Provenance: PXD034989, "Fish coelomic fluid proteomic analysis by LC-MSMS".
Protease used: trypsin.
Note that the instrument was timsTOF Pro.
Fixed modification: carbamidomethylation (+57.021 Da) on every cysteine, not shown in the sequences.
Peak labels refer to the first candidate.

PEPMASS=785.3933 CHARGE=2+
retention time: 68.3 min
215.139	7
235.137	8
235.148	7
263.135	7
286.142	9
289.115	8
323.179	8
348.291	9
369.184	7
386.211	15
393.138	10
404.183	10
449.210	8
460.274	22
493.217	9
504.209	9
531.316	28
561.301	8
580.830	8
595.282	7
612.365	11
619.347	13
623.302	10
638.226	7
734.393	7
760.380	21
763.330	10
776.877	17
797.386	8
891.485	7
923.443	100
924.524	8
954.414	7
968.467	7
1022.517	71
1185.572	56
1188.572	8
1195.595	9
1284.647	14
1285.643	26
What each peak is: y4 460.27, y5 531.32, y7 760.38, y8 923.44, y9 1022.52, y10 1185.57, y11 1284.65, b3 286.14, precursor-NH3++ 776.88, int. YND 393.14
Peptide call: DGIVYVYNDAEALK - confident
Mass error: -0.1 ppm
Bond coverage: 7 of 13
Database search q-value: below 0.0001
Measured neutral mass: 1568.772 Da